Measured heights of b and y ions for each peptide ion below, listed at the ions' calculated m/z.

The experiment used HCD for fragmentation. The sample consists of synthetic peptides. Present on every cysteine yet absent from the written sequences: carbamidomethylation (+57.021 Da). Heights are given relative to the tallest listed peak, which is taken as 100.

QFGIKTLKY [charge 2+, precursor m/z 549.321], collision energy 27
<peak mz="182.081" i="62"/> [y1]
<peak mz="276.134" i="34"/> [b2]
<peak mz="310.176" i="65"/> [y2]
<peak mz="326.705" i="2"/> [y5^2]
<peak mz="333.156" i="13"/> [b3]
<peak mz="383.247" i="2"/> [y6^2]
<peak mz="411.758" i="15"/> [y7^2]
<peak mz="423.260" i="12"/> [y3]
<peak mz="446.240" i="11"/> [b4]
<peak mz="458.784" i="45"/> [b8^2]
<peak mz="485.292" i="19"/> [y8^2]
<peak mz="524.308" i="28"/> [y4]
<peak mz="574.335" i="2"/> [b5]
<peak mz="652.403" i="51"/> [y5]
<peak mz="675.382" i="3"/> [b6]
<peak mz="765.487" i="8"/> [y6]
<peak mz="788.466" i="23"/> [b7]
<peak mz="822.508" i="100"/> [y7]
<peak mz="916.561" i="7"/> [b8]
<peak mz="969.577" i="17"/> [y8]

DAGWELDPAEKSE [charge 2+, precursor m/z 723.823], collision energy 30
<peak mz="148.060" i="5"/> [y1]
<peak mz="187.071" i="13"/> [b2]
<peak mz="235.092" i="10"/> [y2]
<peak mz="330.664" i="1"/> [y6^2]
<peak mz="363.187" i="31"/> [y3]
<peak mz="430.172" i="16"/> [b4]
<peak mz="492.230" i="13"/> [y4]
<peak mz="509.240" i="1"/> [y9^2]
<peak mz="559.215" i="16"/> [b5]
<peak mz="563.267" i="5"/> [y5]
<peak mz="602.280" i="1"/> [y10^2]
<peak mz="660.320" i="100"/> [y6]
<peak mz="672.299" i="5"/> [b6]
<peak mz="775.347" i="20"/> [y7]
<peak mz="787.326" i="3"/> [b7]
<peak mz="888.431" i="18"/> [y8]
<peak mz="955.416" i="1"/> [b9]
<peak mz="1017.474" i="24"/> [y9]
<peak mz="1084.458" i="2"/> [b10]
<peak mz="1203.553" i="3"/> [y10]
<peak mz="1260.574" i="4"/> [y11]
<peak mz="1299.585" i="1"/> [b12]

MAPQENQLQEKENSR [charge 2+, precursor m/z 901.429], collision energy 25
<peak mz="175.119" i="1"/> [y1]
<peak mz="262.151" i="1"/> [y2]
<peak mz="376.194" i="4"/> [y3]
<peak mz="505.237" i="4"/> [y4]
<peak mz="633.331" i="5"/> [y5]
<peak mz="762.374" i="3"/> [y6]
<peak mz="799.340" i="1"/> [b7]
<peak mz="800.390" i="100"/> [y13^2]
<peak mz="835.908" i="6"/> [y14^2]
<peak mz="890.433" i="4"/> [y7]
<peak mz="1003.517" i="4"/> [y8]
<peak mz="1040.483" i="1"/> [b9]
<peak mz="1131.575" i="3"/> [y9]
<peak mz="1169.526" i="1"/> [b10]
<peak mz="1245.618" i="4"/> [y10]
<peak mz="1374.661" i="1"/> [y11]

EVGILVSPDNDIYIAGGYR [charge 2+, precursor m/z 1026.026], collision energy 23
<peak mz="175.119" i="3"/> [y1]
<peak mz="229.118" i="3"/> [b2]
<peak mz="286.140" i="13"/> [b3]
<peak mz="395.204" i="3"/> [y3]
<peak mz="399.224" i="32"/> [b4]
<peak mz="452.225" i="15"/> [y4]
<peak mz="512.308" i="48"/> [b5]
<peak mz="523.262" i="23"/> [y5]
<peak mz="611.376" i="69"/> [b6]
<peak mz="636.346" i="11"/> [y6]
<peak mz="677.325" i="7"/> [y12^2]
<peak mz="698.408" i="36"/> [b7]
<peak mz="720.841" i="11"/> [y13^2]
<peak mz="770.376" i="3"/> [y14^2]
<peak mz="795.461" i="1"/> [b8]
<peak mz="799.410" i="13"/> [y7]
<peak mz="826.918" i="22"/> [y15^2]
<peak mz="883.460" i="5"/> [y16^2]
<peak mz="910.488" i="1"/> [b9]
<peak mz="911.970" i="13"/> [y17^2]
<peak mz="912.494" i="14"/> [y8]
<peak mz="961.505" i="1"/> [y18^2]
<peak mz="1024.531" i="2"/> [b10]
<peak mz="1027.521" i="3"/> [y9]
<peak mz="1139.558" i="1"/> [b11]
<peak mz="1141.564" i="4"/> [y10]
<peak mz="1252.642" i="4"/> [b12]
<peak mz="1256.591" i="2"/> [y11]
<peak mz="1353.643" i="81"/> [y12]
<peak mz="1415.705" i="3"/> [b13]
<peak mz="1440.675" i="100"/> [y13]
<peak mz="1528.789" i="2"/> [b14]
<peak mz="1539.744" i="28"/> [y14]
<peak mz="1599.826" i="2"/> [b15]
<peak mz="1652.828" i="13"/> [y15]

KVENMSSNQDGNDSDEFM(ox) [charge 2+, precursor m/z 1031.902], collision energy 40
<peak mz="166.053" i="100"/> [y1]
<peak mz="228.171" i="4"/> [b2]
<peak mz="313.122" i="59"/> [y2]
<peak mz="357.213" i="9"/> [b3]
<peak mz="471.256" i="3"/> [b4]
<peak mz="602.297" i="8"/> [b5]
<peak mz="689.329" i="4"/> [b6]
<peak mz="776.361" i="2"/> [b7]
<peak mz="890.404" i="4"/> [b8]
<peak mz="1018.462" i="2"/> [b9]
<peak mz="1133.489" i="2"/> [b10]

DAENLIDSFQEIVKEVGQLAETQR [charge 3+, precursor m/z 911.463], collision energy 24
<peak mz="175.119" i="19"/> [y1]
<peak mz="187.071" i="10"/> [b2]
<peak mz="316.114" i="12"/> [b3]
<peak mz="430.157" i="19"/> [b4]
<peak mz="533.268" i="10"/> [y4]
<peak mz="543.241" i="51"/> [b5]
<peak mz="604.305" i="11"/> [y5]
<peak mz="629.841" i="12"/> [y11^2]
<peak mz="656.325" i="12"/> [b6]
<peak mz="717.389" i="17"/> [y6]
<peak mz="845.448" i="14"/> [y7]
<peak mz="864.468" i="11"/> [y15^2]
<peak mz="866.425" i="20"/> [b15^2]
<peak mz="902.469" i="97"/> [y8]
<peak mz="938.002" i="14"/> [y16^2]
<peak mz="981.518" i="28"/> [y17^2]
<peak mz="1001.537" i="13"/> [y9]
<peak mz="1039.032" i="74"/> [y18^2]
<peak mz="1095.574" i="100"/> [y19^2]
<peak mz="1130.580" i="14"/> [y10]
<peak mz="1152.116" i="22"/> [y20^2]
<peak mz="1209.137" i="24"/> [y21^2]
<peak mz="1258.675" i="13"/> [y11]

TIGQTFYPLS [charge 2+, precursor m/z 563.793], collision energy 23
<peak mz="106.050" i="1"/> [y1]
<peak mz="215.139" i="89"/> [b2]
<peak mz="272.160" i="6"/> [b3]
<peak mz="316.187" i="100"/> [y3]
<peak mz="400.219" i="11"/> [b4]
<peak mz="479.250" i="25"/> [y4]
<peak mz="501.267" i="4"/> [b5]
<peak mz="626.318" i="7"/> [y5]
<peak mz="648.335" i="8"/> [b6]
<peak mz="727.366" i="11"/> [y6]
<peak mz="811.398" i="32"/> [b7]
<peak mz="855.425" i="2"/> [y7]
<peak mz="908.451" i="2"/> [b8]
<peak mz="912.446" i="93"/> [y8]

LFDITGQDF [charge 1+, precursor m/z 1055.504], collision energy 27
<peak mz="166.086" i="6"/> [y1]
<peak mz="261.160" i="12"/> [b2]
<peak mz="281.113" i="6"/> [y2]
<peak mz="376.187" i="100"/> [b3]
<peak mz="409.172" i="11"/> [y3]
<peak mz="466.193" i="6"/> [y4]
<peak mz="489.271" i="18"/> [b4]
<peak mz="567.241" i="38"/> [y5]
<peak mz="590.318" i="30"/> [b5]
<peak mz="647.340" i="9"/> [b6]
<peak mz="680.325" i="8"/> [y6]
<peak mz="775.398" i="13"/> [b7]
<peak mz="795.352" i="3"/> [y7]
<peak mz="890.425" i="11"/> [b8]
<peak mz="942.420" i="1"/> [y8]

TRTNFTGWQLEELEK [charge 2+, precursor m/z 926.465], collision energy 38
<peak mz="147.113" i="60"/> [y1]
<peak mz="276.155" i="44"/> [y2]
<peak mz="389.239" i="33"/> [y3]
<peak mz="473.247" i="14"/> [b4]
<peak mz="482.735" i="23"/> [b8^2]
<peak mz="518.282" i="26"/> [y4]
<peak mz="546.765" i="29"/> [b9^2]
<peak mz="603.307" i="27"/> [b10^2]
<peak mz="620.315" i="26"/> [b5]
<peak mz="647.325" i="12"/> [y5]
<peak mz="667.828" i="6"/> [b11^2]
<peak mz="721.363" i="34"/> [b6]
<peak mz="760.409" i="15"/> [y6]
<peak mz="778.384" i="86"/> [b7]
<peak mz="964.464" i="67"/> [b8]
<peak mz="1092.522" i="100"/> [b9]
<peak mz="1131.568" i="5"/> [y9]
<peak mz="1205.606" i="24"/> [b10]
<peak mz="1334.649" i="52"/> [b11]
<peak mz="1463.691" i="60"/> [b12]
<peak mz="1576.775" i="5"/> [b13]
<peak mz="1705.818" i="8"/> [b14]

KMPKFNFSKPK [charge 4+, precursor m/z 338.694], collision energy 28
<peak mz="122.586" i="9"/> [y2^2]
<peak mz="147.113" i="39"/> [y1]
<peak mz="244.166" i="100"/> [y2]
<peak mz="260.143" i="4"/> [b2]
<peak mz="303.684" i="6"/> [y5^2]
<peak mz="357.195" i="10"/> [b3]
<peak mz="360.706" i="4"/> [y6^2]
<peak mz="364.878" i="11"/> [y9^3]
<peak mz="372.261" i="11"/> [y3]
<peak mz="434.240" i="13"/> [y7^2]
<peak mz="459.293" i="29"/> [y4]
<peak mz="498.287" i="14"/> [y8^2]
<peak mz="546.814" i="38"/> [y9^2]
<peak mz="606.361" i="33"/> [y5]
<peak mz="720.404" i="13"/> [y6]
<peak mz="867.472" i="13"/> [y7]

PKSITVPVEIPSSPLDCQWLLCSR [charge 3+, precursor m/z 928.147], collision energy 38
<peak mz="157.097" i="24"/> [b3^2]
<peak mz="175.119" i="34"/> [y1]
<peak mz="226.155" i="49"/> [b2]
<peak mz="262.151" i="37"/> [y2]
<peak mz="313.187" i="18"/> [b3]
<peak mz="362.224" i="6"/> [b7^2]
<peak mz="422.182" i="89"/> [y3]
<peak mz="426.271" i="14"/> [b4]
<peak mz="476.279" i="4"/> [b9^2]
<peak mz="527.319" i="17"/> [b5]
<peak mz="535.266" i="93"/> [y4]
<peak mz="626.387" i="100"/> [b6]
<peak mz="648.350" i="83"/> [y5]
<peak mz="723.440" i="13"/> [b7]
<peak mz="822.508" i="14"/> [b8]
<peak mz="834.429" i="75"/> [y6]
<peak mz="951.551" i="38"/> [b9]
<peak mz="962.488" i="29"/> [y7]
<peak mz="1064.635" i="19"/> [b10]
<peak mz="1122.518" i="76"/> [y8]
<peak mz="1237.545" i="55"/> [y9]
<peak mz="1350.629" i="17"/> [y10]
<peak mz="1447.682" i="48"/> [y11]
<peak mz="1534.714" i="8"/> [y12]
<peak mz="1621.746" i="14"/> [y13]
<peak mz="1718.799" i="29"/> [y14]

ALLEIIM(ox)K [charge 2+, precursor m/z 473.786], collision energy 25
<peak mz="147.113" i="4"/> [y1]
<peak mz="185.128" i="71"/> [b2]
<peak mz="260.662" i="1"/> [y4^2]
<peak mz="294.148" i="12"/> [y2]
<peak mz="298.213" i="12"/> [b3]
<peak mz="325.183" i="1"/> [y5^2]
<peak mz="381.725" i="38"/> [y6^2]
<peak mz="407.232" i="15"/> [y3]
<peak mz="427.255" i="7"/> [b4]
<peak mz="438.267" i="8"/> [y7^2]
<peak mz="520.316" i="30"/> [y4]
<peak mz="540.339" i="2"/> [b5]
<peak mz="649.359" i="54"/> [y5]
<peak mz="653.423" i="1"/> [b6]
<peak mz="762.443" i="100"/> [y6]
<peak mz="800.459" i="1"/> [b7]
<peak mz="875.527" i="2"/> [y7]

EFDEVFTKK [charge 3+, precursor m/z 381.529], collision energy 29
<peak mz="147.113" i="28"/> [y1]
<peak mz="188.631" i="2"/> [y3^2]
<peak mz="262.166" i="23"/> [y4^2]
<peak mz="275.208" i="29"/> [y2]
<peak mz="311.700" i="14"/> [y5^2]
<peak mz="376.255" i="45"/> [y3]
<peak mz="392.145" i="6"/> [b3]
<peak mz="433.735" i="40"/> [y7^2]
<peak mz="507.269" i="6"/> [y8^2]
<peak mz="523.324" i="100"/> [y4]
<peak mz="622.392" i="57"/> [y5]
<peak mz="751.435" i="7"/> [y6]
<peak mz="866.462" i="8"/> [y7]